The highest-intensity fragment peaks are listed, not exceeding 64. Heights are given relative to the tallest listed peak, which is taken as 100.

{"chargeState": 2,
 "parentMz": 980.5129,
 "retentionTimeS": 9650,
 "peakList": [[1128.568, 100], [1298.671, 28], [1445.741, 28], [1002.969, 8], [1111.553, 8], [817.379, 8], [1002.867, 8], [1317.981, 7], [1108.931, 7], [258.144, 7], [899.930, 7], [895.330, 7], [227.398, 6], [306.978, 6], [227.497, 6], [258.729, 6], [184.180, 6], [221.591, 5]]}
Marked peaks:
817.379,y6
1128.568,y9 +PTL
1298.671,y11 +GI
1445.741,y12 +F
258.144,b3 +VAS
Possible identities:
1. VASSGLFGIPTLYTTYNR - 90%
Backbone bonds with an ion: 5 of 17
Precursor neutral mass: 1959.011 Da

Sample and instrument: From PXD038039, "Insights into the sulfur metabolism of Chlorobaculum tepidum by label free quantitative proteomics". The sample was taken from Chlorobaculum tepidum TLS. Sample details: material: whole cell lysate; time: 40 hours post incubation. The peptides result from digestion with trypsin. The fragments were produced by HCD.